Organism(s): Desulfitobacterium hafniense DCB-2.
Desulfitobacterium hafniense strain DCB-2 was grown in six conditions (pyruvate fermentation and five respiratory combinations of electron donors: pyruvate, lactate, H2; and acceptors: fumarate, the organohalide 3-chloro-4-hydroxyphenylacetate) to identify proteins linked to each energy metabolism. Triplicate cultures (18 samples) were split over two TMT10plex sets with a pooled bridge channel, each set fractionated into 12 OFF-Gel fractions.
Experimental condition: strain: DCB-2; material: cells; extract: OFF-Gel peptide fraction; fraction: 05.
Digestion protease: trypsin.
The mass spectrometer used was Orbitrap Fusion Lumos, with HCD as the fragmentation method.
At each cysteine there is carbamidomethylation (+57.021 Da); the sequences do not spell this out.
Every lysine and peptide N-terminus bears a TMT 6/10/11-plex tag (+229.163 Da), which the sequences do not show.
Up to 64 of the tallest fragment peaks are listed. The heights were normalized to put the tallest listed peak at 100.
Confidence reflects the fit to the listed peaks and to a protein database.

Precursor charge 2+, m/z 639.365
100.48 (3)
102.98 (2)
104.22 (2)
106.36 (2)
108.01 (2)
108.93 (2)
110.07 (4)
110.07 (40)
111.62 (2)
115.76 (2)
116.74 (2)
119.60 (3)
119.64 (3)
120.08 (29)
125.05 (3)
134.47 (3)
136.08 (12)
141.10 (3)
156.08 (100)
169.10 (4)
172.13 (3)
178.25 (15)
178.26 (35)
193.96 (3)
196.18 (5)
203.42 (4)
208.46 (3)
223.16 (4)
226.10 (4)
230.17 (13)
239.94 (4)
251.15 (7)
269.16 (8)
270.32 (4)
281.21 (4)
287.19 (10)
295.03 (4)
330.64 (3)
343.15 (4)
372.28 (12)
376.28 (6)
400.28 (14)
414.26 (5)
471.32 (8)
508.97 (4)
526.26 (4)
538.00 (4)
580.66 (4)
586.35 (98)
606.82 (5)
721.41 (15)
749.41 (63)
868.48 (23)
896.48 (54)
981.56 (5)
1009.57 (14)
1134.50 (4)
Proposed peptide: GIADYFLLH (prob. 99%)
Modified residues: only the fixed ones
Explained intensity: 75%
Backbone bonds with an ion: 8 of 8
From protein: Carbamoyltransferase (Dhaf_3636, B8FQW6)
Precursor neutral mass: 1276.715 Da
Order taken from the database: none
Marked peaks: 110.07 imm(H), 120.08 imm(F), 136.08 imm(Y), 156.08 y1, 230.17 tag ion, 251.15 y2-H2O, 269.16 y2, 287.19 b1, 372.28 a2, 400.28 b2, 471.32 b3, 586.35 b4, 721.41 a5, 749.41 b5, 868.48 a6, 896.48 b6, 981.56 a7, 1009.57 b7